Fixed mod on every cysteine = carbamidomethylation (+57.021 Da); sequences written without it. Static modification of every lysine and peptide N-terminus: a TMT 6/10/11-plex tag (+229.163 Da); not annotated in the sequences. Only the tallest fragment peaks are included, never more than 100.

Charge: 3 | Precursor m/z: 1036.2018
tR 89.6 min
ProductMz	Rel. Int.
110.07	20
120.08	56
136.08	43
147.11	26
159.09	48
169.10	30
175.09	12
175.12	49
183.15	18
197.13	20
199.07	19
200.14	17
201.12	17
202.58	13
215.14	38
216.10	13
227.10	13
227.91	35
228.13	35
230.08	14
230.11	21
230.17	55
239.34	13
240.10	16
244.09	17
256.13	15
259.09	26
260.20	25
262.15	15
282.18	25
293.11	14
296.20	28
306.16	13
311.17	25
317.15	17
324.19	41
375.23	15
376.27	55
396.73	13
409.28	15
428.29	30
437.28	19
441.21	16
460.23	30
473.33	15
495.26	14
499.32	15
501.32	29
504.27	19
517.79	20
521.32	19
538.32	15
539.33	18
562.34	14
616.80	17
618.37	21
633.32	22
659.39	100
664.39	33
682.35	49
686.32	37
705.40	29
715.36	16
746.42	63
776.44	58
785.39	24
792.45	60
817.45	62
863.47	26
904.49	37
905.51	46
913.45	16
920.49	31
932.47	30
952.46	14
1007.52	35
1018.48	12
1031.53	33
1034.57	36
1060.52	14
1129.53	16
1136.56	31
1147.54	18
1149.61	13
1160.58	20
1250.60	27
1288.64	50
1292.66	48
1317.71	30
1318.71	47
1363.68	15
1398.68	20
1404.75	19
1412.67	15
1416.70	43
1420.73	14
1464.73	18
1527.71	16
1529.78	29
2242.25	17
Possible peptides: {"SVTTSASGSENLTLIQQEVDALEELSR": "very strong, 99%"}
Monoisotopic mass: 3105.5880 Da
Share of listed intensity explained: 28%
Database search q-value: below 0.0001
Observed mass: 3105.584 Da
Order not shown by the fragments: S1-T4, A21-L22
Assignments: 175.12 (y1); 216.10 (int ASG); 230.17 (tag ion); 262.15 (y2); 375.23 (y3); 504.27 (y4); 618.37 (b4); 633.32 (y5); 705.40 (b5); 776.44 (b6); 817.45 (y7); 863.47 (b7); 920.49 (b8); 932.47 (y8); 1007.52 (b9); 1031.53 (y9); 1136.56 (b10); 1160.58 (y10); 1250.60 (b11); 1288.64 (y11); 1363.68 (b12); 1398.68 (y12-H2O); 1416.70 (y12); 1464.73 (b13); 1529.78 (y13)

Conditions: The sample was sourced from Homo sapiens. Experimental condition: strain: HEK293; material: cell lysate; treatment: anti-myc co-immunoprecipitation (PMP22 bait); extract: anti-myc immunoprecipitate; method: TMT 6-plex, MudPIT LC-MS/MS. Digestion of the proteins employed trypsin. Acquired with HCD fragmentation.